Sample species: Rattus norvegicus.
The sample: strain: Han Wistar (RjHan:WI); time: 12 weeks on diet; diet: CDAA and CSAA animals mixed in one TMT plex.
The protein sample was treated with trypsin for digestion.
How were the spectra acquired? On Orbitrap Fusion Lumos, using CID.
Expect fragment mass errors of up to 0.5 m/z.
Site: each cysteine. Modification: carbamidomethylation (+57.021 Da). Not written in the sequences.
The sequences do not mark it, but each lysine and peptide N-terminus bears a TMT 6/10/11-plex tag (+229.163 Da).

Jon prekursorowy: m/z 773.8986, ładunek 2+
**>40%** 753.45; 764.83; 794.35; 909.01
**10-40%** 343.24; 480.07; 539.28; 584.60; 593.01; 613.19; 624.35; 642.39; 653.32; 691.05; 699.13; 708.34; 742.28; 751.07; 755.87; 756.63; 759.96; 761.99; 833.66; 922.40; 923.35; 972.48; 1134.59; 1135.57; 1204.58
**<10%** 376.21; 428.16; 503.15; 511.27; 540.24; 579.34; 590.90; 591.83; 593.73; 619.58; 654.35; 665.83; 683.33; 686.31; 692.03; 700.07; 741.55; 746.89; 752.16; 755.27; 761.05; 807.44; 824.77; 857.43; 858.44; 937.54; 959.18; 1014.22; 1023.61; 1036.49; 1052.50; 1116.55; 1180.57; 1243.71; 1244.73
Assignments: 794.35 (y7); 923.35 (y8 +E); 1036.49 (y9 +I); 1204.58 (y11 +PA); 343.24 (b1 +L); 511.27 (b3 +PA); 624.35 (b4 +I); 753.45 (b5 +E); 937.54 (b7 +PS); 1052.50 (b8 +D); 1180.57 (b9 +Q); 764.83 (parent-H2O++)
Likeliest peptide: LPAIEPSDQGQY
Reliability: 99%
Close rivals: none in contention
PTMs: only the fixed ones
Mass error: -3.3 ppm
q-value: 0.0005
Measured neutral mass: 1545.783 Da
Stretches of unproven order: P2-A3, P6-S7, G10-Y12